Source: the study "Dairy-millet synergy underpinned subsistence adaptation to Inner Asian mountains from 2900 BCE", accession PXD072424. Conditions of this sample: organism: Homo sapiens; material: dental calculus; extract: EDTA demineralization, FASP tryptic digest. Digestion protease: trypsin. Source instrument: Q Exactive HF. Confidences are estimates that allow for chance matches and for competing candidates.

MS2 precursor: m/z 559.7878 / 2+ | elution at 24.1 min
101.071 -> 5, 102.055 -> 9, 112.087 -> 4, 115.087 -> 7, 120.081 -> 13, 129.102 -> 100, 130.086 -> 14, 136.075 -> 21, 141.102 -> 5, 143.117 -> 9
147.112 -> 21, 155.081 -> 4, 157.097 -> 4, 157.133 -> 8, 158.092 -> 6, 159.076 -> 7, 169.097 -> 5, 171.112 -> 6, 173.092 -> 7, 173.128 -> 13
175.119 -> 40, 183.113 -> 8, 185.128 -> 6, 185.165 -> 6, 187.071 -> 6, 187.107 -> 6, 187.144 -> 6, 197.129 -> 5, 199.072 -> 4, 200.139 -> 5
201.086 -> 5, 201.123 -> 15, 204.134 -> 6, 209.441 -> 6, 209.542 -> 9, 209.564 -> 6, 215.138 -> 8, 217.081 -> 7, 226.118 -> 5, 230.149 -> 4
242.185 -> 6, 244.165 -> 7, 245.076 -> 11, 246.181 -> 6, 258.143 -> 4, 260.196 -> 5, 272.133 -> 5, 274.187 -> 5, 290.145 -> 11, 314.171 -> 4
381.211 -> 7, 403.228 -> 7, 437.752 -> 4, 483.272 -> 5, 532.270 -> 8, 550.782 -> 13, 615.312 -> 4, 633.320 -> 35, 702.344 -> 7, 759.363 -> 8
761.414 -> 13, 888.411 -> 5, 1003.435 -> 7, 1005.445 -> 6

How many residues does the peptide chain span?
Number of residues: 9.

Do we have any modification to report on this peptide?
Yes. On the peptide: deamidation on Q6.

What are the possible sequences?
EDLKTQ(deam)IDR
Est. probability: 99%

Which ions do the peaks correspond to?
y1+: 175.119
y2+: 290.145
y3+: 403.228
y4+: 532.270
y5+: 633.320
y6+: 761.414
y6++: 381.211
y7++: 437.752
b2+: 245.076
y1-NH3+: 158.092
y2-H2O+: 272.133
y5-H2O+: 615.312
a1+: 102.055
a2+: 217.081
precursor-H2O++: 550.782
imm(R-NH3): 112.087

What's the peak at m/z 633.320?
m/z 633.320, ion y5+, the last 5 residues (TQIDR), charge 1+.

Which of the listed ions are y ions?
y1, y2, y3, y4, y5, y6 and y7.

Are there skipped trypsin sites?
Uncut after K4; total 1.

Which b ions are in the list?
b2.